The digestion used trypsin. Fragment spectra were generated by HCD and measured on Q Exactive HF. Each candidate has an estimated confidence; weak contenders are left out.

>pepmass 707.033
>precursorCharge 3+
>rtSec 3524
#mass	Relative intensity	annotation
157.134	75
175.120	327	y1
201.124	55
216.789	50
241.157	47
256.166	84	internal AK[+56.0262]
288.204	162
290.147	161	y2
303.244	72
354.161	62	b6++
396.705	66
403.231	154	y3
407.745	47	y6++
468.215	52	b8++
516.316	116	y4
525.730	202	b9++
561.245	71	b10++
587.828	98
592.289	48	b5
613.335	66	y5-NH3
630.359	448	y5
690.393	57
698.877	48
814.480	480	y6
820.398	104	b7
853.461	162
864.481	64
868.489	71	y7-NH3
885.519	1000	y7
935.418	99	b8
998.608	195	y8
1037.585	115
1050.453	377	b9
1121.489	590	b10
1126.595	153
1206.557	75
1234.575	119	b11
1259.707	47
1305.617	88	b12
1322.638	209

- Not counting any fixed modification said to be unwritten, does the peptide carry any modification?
  Modified: yes (propionylation on K13).

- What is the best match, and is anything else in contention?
  SGRQYDIDDAIAK[+56.0262]NLIDR
Estimated confidence: highly likely

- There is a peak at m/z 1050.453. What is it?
  The annotation at m/z 1050.453 is b9, which stands for the first 9 residues (SGRQYDIDD), charge 1+.

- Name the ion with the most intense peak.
  The ion y7 accounts for m/z 885.519: the last 7 residues (AKNLIDR), charge 1+.

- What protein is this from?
  Plectin (PLEC, Q15149), residues 4336 to 4353.

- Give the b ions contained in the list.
  b5, b6, b7, b8, b9, b10, b11 and b12.